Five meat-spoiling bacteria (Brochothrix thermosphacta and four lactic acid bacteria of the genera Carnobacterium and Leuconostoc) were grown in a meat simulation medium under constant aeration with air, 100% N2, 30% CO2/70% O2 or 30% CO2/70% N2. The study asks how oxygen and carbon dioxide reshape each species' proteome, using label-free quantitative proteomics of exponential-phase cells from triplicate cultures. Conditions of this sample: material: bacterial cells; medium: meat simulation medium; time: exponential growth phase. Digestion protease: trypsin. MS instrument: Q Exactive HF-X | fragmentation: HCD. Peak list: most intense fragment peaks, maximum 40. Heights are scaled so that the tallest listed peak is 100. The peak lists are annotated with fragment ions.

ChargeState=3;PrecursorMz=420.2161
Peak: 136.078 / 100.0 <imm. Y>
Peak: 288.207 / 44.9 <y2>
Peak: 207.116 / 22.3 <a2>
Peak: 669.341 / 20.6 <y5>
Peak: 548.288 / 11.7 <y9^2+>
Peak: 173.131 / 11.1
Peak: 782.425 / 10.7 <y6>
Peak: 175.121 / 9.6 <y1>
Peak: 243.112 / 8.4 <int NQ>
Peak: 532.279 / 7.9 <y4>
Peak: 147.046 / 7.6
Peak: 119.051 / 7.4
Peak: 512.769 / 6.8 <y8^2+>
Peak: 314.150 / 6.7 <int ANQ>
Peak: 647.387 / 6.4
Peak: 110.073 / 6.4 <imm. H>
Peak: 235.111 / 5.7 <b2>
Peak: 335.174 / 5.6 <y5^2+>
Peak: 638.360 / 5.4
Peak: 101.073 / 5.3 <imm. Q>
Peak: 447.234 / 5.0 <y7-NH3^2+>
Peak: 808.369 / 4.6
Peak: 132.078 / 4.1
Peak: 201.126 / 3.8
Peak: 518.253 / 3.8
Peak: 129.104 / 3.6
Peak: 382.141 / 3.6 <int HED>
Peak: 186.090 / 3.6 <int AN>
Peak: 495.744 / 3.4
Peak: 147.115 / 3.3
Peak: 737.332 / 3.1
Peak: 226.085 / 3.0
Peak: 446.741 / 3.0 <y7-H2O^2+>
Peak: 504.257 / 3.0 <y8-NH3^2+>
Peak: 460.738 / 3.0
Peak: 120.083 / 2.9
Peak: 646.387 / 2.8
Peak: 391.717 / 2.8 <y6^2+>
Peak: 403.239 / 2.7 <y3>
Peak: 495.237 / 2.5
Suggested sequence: YANQLHEDLR
Conf.: 99%
Modified residues: none | Theoretical neutral mass: 1257.6102 Da | Bonds covered: 8 of 9 | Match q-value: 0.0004 | Protein: Small ribosomal subunit protein uS3 (rpsC, A0AB35G0I9) | Position in protein: 29-38 | Neutral mass: 1257.626 Da | Peptide ends: one end was not made by the enzyme